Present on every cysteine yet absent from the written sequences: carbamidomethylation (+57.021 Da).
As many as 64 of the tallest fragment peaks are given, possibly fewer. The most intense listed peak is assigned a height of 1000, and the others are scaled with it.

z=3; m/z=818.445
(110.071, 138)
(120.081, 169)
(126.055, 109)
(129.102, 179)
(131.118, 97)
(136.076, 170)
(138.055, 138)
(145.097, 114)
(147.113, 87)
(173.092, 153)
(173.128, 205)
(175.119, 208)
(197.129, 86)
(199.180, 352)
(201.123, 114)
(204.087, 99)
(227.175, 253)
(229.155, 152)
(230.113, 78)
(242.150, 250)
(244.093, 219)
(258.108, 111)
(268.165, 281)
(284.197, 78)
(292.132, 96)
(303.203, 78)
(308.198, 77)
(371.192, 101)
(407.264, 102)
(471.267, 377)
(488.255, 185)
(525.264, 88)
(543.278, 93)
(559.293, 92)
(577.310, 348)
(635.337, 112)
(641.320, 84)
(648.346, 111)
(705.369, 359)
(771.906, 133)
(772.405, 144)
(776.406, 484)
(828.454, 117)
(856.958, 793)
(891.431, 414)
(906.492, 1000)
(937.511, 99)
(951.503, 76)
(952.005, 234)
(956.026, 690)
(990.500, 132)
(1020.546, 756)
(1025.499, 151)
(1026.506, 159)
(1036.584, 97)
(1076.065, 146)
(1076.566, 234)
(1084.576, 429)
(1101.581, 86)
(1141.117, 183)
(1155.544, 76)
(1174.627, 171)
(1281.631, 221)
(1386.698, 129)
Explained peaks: y1 175.12; y5 577.31; y6 648.35; y7 705.37; y8 776.41; y9 891.43; y10 990.50; y12 1174.63; y14 1386.70; y15(2+) 771.91; y16(2+) 828.45; y17(2+) 856.96; y18(2+) 906.49; y19(2+) 956.03; y20(2+) 1020.55; y21(2+) 1084.58; y22(2+) 1141.12; b2 173.09; b5 543.28; y21-17(2+) 1076.07; b3-18 268.17; b5-18 525.26; a2 145.10; int. QE-28 230.11; int. LQ 242.15; int. DAG 244.09; int. QE 258.11; int. LAV 284.20; int. LQE 371.19; immonium Y 136.08; y15(2+) iso1 772.41; y21-17(2+) iso1 1076.57
Top hit: ATLQEVVGLRPDLAVDAGAPYAAR
Confidence: confident
Formula: C108H177N31O34
Calculated mass: 2452.3074 Da
Explained intensity: 66%
Bond coverage: 17 of 23
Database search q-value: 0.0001
Organism: Bos taurus
Measured neutral mass: 2452.313 Da

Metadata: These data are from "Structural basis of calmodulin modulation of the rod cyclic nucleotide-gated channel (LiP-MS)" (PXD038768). Organism of origin: Bos taurus. The sample: material: rod outer segment membranes. The digest was prepared with trypsin. The mass spectrometer used was Orbitrap Exploris 480, with HCD as the fragmentation method.